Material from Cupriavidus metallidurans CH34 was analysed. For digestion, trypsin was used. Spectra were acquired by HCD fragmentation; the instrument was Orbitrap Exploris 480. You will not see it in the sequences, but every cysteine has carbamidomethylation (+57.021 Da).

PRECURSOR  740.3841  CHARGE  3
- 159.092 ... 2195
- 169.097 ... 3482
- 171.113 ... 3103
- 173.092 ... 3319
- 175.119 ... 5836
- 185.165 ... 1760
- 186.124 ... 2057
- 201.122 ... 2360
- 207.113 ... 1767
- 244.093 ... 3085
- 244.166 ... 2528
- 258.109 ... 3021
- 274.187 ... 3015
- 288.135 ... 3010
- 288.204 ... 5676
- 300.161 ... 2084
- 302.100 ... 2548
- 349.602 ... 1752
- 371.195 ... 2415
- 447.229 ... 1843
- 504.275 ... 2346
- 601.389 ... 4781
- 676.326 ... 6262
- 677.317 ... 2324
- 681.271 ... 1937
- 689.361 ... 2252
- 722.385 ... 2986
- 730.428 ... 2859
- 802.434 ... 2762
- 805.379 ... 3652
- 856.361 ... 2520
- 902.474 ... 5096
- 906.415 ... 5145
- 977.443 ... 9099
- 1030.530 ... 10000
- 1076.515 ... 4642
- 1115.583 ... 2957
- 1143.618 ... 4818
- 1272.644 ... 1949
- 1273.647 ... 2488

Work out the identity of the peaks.
171.113 [int. VA]; 173.092 [int. AT]; 175.119 [y1]; 244.093 [int. DQ]; 274.187 [y2]; 302.100 [int. EGD]; 504.275 [y4]; 601.389 [b5]; 676.326 [y6]; 730.428 [b6]; 805.379 [y7]; 902.474 [b8]; 906.415 [y8]; 977.443 [y9]; 1030.530 [b9]; 1076.515 [y10]; 1143.618 [b10]

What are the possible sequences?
{"RVVFVEGDQIVATEGDTEVR": "99%"}

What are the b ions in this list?
b5, b6, b8, b9 and b10.